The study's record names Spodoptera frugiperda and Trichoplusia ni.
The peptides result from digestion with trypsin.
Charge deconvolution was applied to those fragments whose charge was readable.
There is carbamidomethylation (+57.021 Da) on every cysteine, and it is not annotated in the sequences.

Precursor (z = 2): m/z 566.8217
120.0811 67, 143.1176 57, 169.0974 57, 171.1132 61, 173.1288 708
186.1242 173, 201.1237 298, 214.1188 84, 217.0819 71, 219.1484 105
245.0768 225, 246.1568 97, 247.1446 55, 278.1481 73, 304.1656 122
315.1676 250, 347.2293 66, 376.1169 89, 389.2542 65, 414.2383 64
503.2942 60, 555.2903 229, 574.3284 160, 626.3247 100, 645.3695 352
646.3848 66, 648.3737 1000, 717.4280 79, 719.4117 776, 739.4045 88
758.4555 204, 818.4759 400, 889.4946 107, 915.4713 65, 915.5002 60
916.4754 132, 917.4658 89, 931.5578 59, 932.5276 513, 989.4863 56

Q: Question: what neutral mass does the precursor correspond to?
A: The calculation (m/z − 1.00728) × 2 returns 1131.629 Da.

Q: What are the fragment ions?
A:
m/z 120.0811: immonium F
m/z 143.1176: int. VA-28
m/z 169.0974: int. AP
m/z 171.1132: int. VA
m/z 173.1288: a2
m/z 186.1242: int. NV-28
m/z 201.1237: b2
m/z 214.1188: int. NV
m/z 315.1676: b3
m/z 347.2293: y3
m/z 414.2383: b4
m/z 648.3737: y6
m/z 719.4117: y7
m/z 818.4759: y8
m/z 915.5002: y9-17
m/z 932.5276: y9

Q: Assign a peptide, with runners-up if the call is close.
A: SLNVAPGFSLK
Est. probability: 0.99
Could also be: none in contention

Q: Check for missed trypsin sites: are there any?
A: No site was missed.